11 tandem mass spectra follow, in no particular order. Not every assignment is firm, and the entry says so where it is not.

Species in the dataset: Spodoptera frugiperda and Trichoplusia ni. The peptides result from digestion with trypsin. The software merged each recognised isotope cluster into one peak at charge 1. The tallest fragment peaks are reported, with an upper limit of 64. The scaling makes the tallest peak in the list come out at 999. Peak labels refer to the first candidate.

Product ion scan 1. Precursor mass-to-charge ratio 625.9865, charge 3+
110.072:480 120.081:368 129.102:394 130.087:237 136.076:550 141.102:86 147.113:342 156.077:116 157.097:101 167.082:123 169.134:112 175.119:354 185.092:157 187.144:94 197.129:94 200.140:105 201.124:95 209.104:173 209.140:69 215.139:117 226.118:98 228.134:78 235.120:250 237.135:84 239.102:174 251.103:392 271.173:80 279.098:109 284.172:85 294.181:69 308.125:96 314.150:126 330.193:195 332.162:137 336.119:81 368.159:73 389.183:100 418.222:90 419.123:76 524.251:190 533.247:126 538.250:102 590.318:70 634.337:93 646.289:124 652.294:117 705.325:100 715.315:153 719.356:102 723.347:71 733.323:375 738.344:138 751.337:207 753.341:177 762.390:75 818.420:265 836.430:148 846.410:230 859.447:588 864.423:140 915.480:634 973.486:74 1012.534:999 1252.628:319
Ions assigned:
ion	m/z
imm(H)	110.072
y1-H2O+	129.102
y1-NH3+	130.087
y1+	147.113
b2+	235.120
internal-PPV	294.181
b3-H2O+	330.193
internal-PPVEN(+0.98)	538.250
y5+	590.318
b6-H2O+	646.289
internal-PPVEN(+0.98)N	652.294
y6+	719.356
a7+	723.347
b7-H2O+	733.323
b7+	751.337
y7+	818.420
a8+	836.430
b8-H2O+	846.410
b8+	864.423
y8+	915.480
y9+	1012.534
Hits:
1. HPLNSDSIPPVEN(+0.98)NTIK (0.50)
2. HPLNSDSIPPVENN(+0.98)TIK (0.50)
Precursor neutral mass: 1874.938 Da

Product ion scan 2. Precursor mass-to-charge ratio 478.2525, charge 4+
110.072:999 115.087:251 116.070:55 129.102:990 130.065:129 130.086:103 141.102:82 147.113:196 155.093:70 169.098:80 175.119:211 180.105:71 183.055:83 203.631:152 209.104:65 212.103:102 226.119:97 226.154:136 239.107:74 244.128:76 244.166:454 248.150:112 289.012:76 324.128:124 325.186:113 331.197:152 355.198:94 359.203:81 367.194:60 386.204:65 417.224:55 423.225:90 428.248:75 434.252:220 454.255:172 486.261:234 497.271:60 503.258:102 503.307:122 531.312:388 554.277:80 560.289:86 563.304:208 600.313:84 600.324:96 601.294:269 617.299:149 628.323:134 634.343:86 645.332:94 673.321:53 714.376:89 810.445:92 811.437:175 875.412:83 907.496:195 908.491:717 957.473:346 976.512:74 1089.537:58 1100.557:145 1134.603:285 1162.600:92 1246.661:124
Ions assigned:
ion	m/z
imm(H)	110.072
y1-H2O+	129.102
y1-NH3+	130.086
y1+	147.113
y2-H2O+	226.154
y2+	244.166
b2-H2O+	248.150
internal-PLN	325.186
y3-NH3+	355.198
b4-NH3+	417.224
b4+	434.252
y8++	454.255
y4+	486.261
a5+	503.307
b5+	531.312
y5+	600.313
b6-H2O+	628.323
y7+	810.445
b8+	875.412
y8+	907.496
b10+	1100.557
y11-H2O+	1246.661
Hits:
1. HKPAPN(+0.98)NDKPPLNNQPK (0.45)
2. HKPAPNN(+0.98)DKPPLNNQPK (0.25)
3. HKPAPNNDKPPLN(+0.98)NQPK (0.20)
Precursor neutral mass: 1908.981 Da

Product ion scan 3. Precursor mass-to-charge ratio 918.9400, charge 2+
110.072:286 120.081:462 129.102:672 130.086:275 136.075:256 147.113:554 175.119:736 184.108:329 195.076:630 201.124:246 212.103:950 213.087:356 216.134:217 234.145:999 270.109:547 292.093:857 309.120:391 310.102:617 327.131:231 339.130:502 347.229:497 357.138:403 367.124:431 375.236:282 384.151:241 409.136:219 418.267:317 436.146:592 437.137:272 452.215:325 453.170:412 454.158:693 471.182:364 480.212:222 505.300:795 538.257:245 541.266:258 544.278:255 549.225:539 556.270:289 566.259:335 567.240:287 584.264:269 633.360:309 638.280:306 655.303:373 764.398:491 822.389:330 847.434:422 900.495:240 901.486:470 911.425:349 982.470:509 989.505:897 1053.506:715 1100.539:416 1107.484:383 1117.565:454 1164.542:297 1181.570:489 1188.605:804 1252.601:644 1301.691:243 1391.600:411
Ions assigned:
ion	m/z
y1-H2O+	129.102
y1-NH3+	130.086
y1+	147.113
a2+	184.108
b2-NH3+	195.076
internal-SL	201.124
b2+	212.103
internal-PD	213.087
y2-H2O+	216.134
y2+	234.145
internal-PDG	270.109
b3-H2O+	309.120
b3-NH3+	310.102
b3+	327.131
y3+	347.229
internal-PDGS	357.138
b4-NH3+	367.124
b4+	384.151
y4+	418.267
b5-H2O+	453.170
b5-NH3+	454.158
b5+	471.182
y5+	505.300
a6+	556.270
b6-H2O+	566.259
b6-NH3+	567.240
b6+	584.264
y6+	633.360
b7-NH3+	638.280
b7+	655.303
y7+	764.398
y8-CH4SO+	847.434
y8+	911.425
y9+	982.470
y10-CH4SO+	989.505
y10+	1053.506
y11-CH4SO+	1117.565
y11-NH3+	1164.542
y11+	1181.570
y12-CH4SO+	1188.605
y12+	1252.601
y13-CH4SO+	1301.691
Hits:
1. NPDGSLAQAAM(+15.99)MQSALSK picked at isotope +1 (0.95)
Mods: oxidation on M11
Intensity explained: 70%
Precursor neutral mass: 1835.865 Da (M+1 peak)
Stretches of unproven order: N1-P2

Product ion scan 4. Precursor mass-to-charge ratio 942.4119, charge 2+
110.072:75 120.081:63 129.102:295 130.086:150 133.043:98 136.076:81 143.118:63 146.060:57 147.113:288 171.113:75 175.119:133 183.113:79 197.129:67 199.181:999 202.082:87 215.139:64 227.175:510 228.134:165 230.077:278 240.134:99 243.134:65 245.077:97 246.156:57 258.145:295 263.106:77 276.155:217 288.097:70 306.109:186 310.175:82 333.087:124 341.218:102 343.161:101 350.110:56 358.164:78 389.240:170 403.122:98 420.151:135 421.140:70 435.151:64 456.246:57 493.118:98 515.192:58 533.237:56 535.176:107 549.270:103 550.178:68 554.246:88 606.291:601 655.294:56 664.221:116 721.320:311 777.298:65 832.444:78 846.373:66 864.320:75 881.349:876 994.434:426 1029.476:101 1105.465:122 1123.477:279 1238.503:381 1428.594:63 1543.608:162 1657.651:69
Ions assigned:
ion	m/z
y1-H2O+	129.102
y1-NH3+	130.086
imm(C(cam))	133.043
y1+	147.113
a2+	199.181
internal-ND-CO	202.082
internal-EI-CO	215.139
b2+	227.175
internal-LN	228.134
internal-ND	230.077
internal-EI	243.134
internal-DE	245.077
y2-H2O+	258.145
y2+	276.155
internal-DW(+3.99)	306.109
internal-C(+57.02)DG	333.087
b3+	341.218
internal-LND	343.161
internal-DEI	358.164
y3+	389.240
internal-NDW(+3.99)	420.151
internal-W(+3.99)DE	435.151
b4+	456.246
internal-C(+57.02)DGC(+57.02)	493.118
internal-LNDW(+3.99)	533.237
internal-NDW(+3.99)D	535.176
y4+	549.270
internal-DW(+3.99)DE	550.178
y5+	606.291
y6+	721.320
y7-NH3+	864.320
y7+	881.349
y8+	994.434
y9-H2O+	1105.465
y9+	1123.477
y10+	1238.503
y12+	1543.608
y13+	1657.651
Hits:
1. ILNDW(+3.99)DEIC(+57.02)DGC(+57.02)IEK (0.90)
Mods: oxidation to kynurenine on W5, carbamidomethylation on C9 and carbamidomethylation on C12
Intensity explained: 81%
Precursor neutral mass: 1882.809 Da
Stretches of unproven order: none

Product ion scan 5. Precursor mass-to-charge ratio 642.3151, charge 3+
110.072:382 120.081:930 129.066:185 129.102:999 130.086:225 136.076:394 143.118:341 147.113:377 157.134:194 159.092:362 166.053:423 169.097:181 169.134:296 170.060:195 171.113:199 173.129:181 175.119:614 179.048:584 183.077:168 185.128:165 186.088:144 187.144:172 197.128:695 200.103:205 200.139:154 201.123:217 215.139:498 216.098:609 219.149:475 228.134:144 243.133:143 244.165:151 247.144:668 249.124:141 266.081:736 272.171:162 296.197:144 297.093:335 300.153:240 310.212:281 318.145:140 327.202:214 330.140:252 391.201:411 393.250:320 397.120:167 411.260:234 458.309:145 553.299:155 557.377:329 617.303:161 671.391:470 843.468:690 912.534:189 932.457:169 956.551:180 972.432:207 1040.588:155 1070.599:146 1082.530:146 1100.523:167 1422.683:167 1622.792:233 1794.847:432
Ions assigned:
ion	m/z
imm(Y)	136.076
b2-NH3+	169.097
y1+	175.119
y2+	272.171
Hits:
1. KGDSLEELN(+0.98)GYGTMRPR picked at isotope +1 (0.40)
2. another sequence or form (0.60)
Precursor neutral mass: 1923.923 Da (M+1 peak)

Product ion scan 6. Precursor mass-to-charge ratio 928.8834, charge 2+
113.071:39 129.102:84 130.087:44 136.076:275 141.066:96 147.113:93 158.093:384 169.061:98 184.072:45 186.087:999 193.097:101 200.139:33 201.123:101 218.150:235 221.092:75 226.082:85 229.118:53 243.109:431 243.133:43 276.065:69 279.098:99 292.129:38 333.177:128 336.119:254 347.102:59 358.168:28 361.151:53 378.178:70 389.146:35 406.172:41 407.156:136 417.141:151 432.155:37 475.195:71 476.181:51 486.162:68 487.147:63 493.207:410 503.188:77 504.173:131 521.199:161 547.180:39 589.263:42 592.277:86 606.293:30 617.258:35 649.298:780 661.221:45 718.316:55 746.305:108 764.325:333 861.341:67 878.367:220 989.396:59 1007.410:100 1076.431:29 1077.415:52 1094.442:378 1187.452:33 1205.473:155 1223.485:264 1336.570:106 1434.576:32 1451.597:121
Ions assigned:
ion	m/z
y1-H2O+	129.102
y1-NH3+	130.087
imm(Y)	136.076
y1+	147.113
a2+	158.093
b2-NH3+	169.061
b2+	186.087
internal-GY-CO	193.097
y2-H2O+	200.139
y2-NH3+	201.123
y2+	218.150
internal-GY	221.092
b3-NH3+	226.082
internal-DI	229.118
b3+	243.109
internal-IE	243.133
internal-C(+57.02)D	276.065
internal-YD	279.098
internal-AGY	292.129
y3+	333.177
internal-GYD	336.119
internal-C(+57.02)DA	347.102
a4+	378.178
b4-NH3+	389.146
b4+	406.172
internal-AGYD	407.156
internal-N(+0.98)GVC(+57.02)	432.155
y4-H2O+	475.195
y4-NH3+	476.181
y4+	493.207
b5-H2O+	503.188
b5-NH3+	504.173
b5+	521.199
y5+	592.277
b6-NH3+	617.258
y6+	649.298
b7-NH3+	746.305
y7+	764.325
y8-NH3+	861.341
y8+	878.367
y9-H2O+	989.396
y9+	1007.410
y10-NH3+	1077.415
y10+	1094.442
y11-H2O+	1205.473
y11+	1223.485
y12+	1336.570
y13-NH3+	1434.576
y13+	1451.597
Hits:
1. NAGYDIESENN(+0.98)GVC(+57.02)DAK (0.99)
Mods: deamidation on N11 and carbamidomethylation on C14
Intensity explained: 91%
Protein match: T-complex protein 1 subunit theta (LOC118276309, A0A2H1VHH7)
Protein's organism: Spodoptera frugiperda
Precursor neutral mass: 1855.752 Da
Stretches of unproven order: N1-A2

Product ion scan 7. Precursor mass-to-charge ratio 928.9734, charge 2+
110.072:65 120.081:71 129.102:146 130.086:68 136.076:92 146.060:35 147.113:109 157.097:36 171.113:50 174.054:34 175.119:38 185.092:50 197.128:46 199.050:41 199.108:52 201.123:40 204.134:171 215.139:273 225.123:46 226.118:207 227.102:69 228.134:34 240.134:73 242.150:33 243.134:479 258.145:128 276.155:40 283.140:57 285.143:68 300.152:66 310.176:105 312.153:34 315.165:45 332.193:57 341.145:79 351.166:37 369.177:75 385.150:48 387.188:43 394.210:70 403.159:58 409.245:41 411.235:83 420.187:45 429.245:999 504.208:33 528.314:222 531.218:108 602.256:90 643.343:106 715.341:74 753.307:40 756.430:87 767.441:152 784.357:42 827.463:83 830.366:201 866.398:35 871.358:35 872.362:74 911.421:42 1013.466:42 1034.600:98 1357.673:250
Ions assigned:
ion	m/z
y1-H2O+	129.102
y1-NH3+	130.086
y1+	147.113
internal-SP-CO	157.097
internal-LG	171.113
internal-SP	185.092
internal-VP	197.128
y2+	204.134
a2+	215.139
b2-H2O+	225.123
internal-PQ	226.118
internal-LGS-H2O	240.134
b2+	243.134
internal-LGS	258.145
internal-PQG	283.140
internal-DVP	312.153
y3-NH3+	315.165
y3+	332.193
internal-PSW(+31.99)-H2O	385.150
internal-ELGS	387.188
internal-PSW(+31.99)	403.159
y4-H2O+	411.235
y4+	429.245
y5+	528.314
internal-PSW(+31.99)Q	531.218
internal-PSW(+31.99)QA	602.256
y6+	643.343
internal-PSW(+31.99)QAL	715.341
y7+	756.430
y8+	827.463
b9-NH3+	1013.466
y12+	1357.673
Hits:
1. IELGSPSW(+31.99)QALDVPQGK (0.85)
2. another sequence or form (0.15)
Mods: dioxidation on W8
Intensity explained: 69%
Precursor neutral mass: 1855.932 Da
Stretches of unproven order: I1-E2, L3-S5, P6-Q9

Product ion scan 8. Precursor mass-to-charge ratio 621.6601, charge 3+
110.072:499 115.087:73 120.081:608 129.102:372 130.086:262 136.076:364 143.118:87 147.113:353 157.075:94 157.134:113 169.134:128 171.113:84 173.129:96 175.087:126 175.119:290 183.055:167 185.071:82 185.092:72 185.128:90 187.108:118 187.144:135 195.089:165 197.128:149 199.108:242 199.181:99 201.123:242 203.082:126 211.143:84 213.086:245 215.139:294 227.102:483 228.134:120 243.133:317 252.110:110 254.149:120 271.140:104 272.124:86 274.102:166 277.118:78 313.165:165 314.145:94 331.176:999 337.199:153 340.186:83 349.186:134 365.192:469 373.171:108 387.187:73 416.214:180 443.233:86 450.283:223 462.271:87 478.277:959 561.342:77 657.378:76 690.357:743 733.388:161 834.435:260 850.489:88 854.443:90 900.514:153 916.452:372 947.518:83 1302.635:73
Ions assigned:
ion	m/z
imm(H)	110.072
y1-H2O+	129.102
y1-NH3+	130.086
y1+	147.113
b2+	195.089
internal-GGL	228.134
b3+	252.110
internal-GDV	272.124
internal-TGD	274.102
y2-H2O+	331.176
a4+	337.199
internal-PEI	340.186
y2+	349.186
b4+	365.192
internal-TGDV	373.171
internal-ITGD	387.187
a5+	450.283
y3+	462.271
b5+	478.277
y4+	561.342
b7+	690.357
y6+	733.388
y7+	834.435
y16-H2O++	854.443
b9+	916.452
y8+	947.518
b13+	1302.635
Hits:
1. HGGLLPDPEITGDVLW(+15.99)K (0.90)
Mods: oxidation on W16
Intensity explained: 54%
Precursor neutral mass: 1861.958 Da
Stretches of unproven order: H1-G2, P6-D7, P8-E9, G12-D13

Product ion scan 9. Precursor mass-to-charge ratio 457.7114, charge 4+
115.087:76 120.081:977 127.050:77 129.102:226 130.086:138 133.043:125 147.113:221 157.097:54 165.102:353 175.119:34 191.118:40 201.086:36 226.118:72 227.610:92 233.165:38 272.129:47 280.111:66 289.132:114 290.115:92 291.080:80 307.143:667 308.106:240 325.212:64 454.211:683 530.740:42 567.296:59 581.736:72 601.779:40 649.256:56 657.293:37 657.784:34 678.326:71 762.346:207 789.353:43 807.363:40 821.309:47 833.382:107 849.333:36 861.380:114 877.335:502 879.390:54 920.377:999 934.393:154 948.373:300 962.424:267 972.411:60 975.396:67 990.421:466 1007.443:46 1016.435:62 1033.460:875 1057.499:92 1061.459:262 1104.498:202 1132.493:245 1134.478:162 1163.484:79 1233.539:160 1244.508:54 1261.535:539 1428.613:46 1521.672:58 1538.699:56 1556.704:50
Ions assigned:
ion	m/z
imm(F)	120.081
a2+	129.102
y1-NH3+	130.086
imm(C(cam))	133.043
y1+	147.113
b2+	157.097
internal-AE	201.086
internal-PQ	226.118
y3++	227.610
internal-FC(+57.02)-CO	280.111
y2-H2O+	289.132
y2-NH3+	290.115
y2+	307.143
internal-FC(+57.02)	308.106
y3+	454.211
y4+	567.296
y11-H2O++	657.293
y11-NH3++	657.784
y5-H2O+	678.326
b8+	877.335
a9+	920.377
b9+	948.373
a10+	1033.460
b10+	1061.459
a11+	1104.498
b11+	1132.493
a12+	1233.539
b12-NH3+	1244.508
b12+	1261.535
y13-H2O+	1538.699
y13+	1556.704
Hits:
1. VGDPQEVNAIAELFC(+57.02)K with a calcium ion in place of two protons (+37.947 Da); the site is not settled (0.90)
Precursor neutral mass: 1826.816 Da

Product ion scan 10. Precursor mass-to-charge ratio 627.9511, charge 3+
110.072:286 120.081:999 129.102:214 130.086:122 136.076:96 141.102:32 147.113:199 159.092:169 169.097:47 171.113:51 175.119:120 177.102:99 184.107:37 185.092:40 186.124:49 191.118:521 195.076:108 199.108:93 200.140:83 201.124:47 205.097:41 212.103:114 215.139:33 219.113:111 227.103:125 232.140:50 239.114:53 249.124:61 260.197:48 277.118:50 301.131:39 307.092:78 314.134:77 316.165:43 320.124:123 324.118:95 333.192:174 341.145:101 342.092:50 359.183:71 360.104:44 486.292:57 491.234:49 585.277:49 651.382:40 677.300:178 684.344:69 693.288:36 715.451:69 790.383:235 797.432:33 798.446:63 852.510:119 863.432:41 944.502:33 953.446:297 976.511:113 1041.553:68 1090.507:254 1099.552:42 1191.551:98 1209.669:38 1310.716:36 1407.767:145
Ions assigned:
ion	m/z
imm(H)	110.072
imm(F)	120.081
imm(Y)	136.076
imm(W)	159.092
internal-LG	171.113
y1+	175.119
a2+	191.118
internal-LT	215.139
b2+	219.113
internal-TH	239.114
internal-FE-CO	249.124
internal-FE	277.118
internal-HY	301.131
internal-EDD-H2O	342.092
y2-H2O+	359.183
internal-EDD	360.104
y3+	491.234
y5+	677.300
y6+	790.383
y7+	953.446
y8+	1090.507
y9+	1191.551
Hits:
1. AFEDDLTHYLGENW(+15.99)R (0.75)
2. another sequence or form (0.25)
Precursor neutral mass: 1880.831 Da

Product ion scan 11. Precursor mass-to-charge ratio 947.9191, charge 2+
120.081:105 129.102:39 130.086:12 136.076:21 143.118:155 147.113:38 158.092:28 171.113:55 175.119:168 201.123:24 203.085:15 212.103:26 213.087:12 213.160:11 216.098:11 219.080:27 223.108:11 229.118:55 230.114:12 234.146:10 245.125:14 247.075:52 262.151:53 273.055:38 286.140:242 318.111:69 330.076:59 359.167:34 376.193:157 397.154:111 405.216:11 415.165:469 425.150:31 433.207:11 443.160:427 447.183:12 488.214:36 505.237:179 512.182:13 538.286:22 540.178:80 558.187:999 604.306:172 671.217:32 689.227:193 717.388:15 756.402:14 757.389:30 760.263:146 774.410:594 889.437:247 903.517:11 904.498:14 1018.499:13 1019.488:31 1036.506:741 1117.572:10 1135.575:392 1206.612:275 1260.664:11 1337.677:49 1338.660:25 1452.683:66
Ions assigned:
ion	m/z
imm(F)	120.081
internal-GI-CO	143.118
y1-NH3+	158.092
internal-GI	171.113
y1+	175.119
internal-ID-CO	201.123
internal-MA	203.085
internal-LV	213.160
internal-DM-CO	219.080
internal-ID	229.118
y2-NH3+	245.125
internal-DM	247.075
y2+	262.151
b2+	273.055
internal-GID	286.140
internal-DMA	318.111
b3+	330.076
y3-NH3+	359.167
y3+	376.193
a4+	415.165
b4-H2O+	425.150
internal-AVFD	433.207
b4+	443.160
y4-NH3+	488.214
y4+	505.237
b5-H2O+	540.178
b5+	558.187
y5+	604.306
b6-H2O+	671.217
b6+	689.227
y6+	717.388
y7-H2O+	756.402
y7-NH3+	757.389
b7+	760.263
y7+	774.410
y8+	889.437
y9-H2O+	1018.499
y9-NH3+	1019.488
y9+	1036.506
y10-H2O+	1117.572
y10+	1135.575
y11+	1206.612
y13+	1452.683
Hits:
1. C(+39.99)EGIDMAVFDGLVENSR (0.75)
2. another sequence or form (0.25)
Precursor neutral mass: 1893.824 Da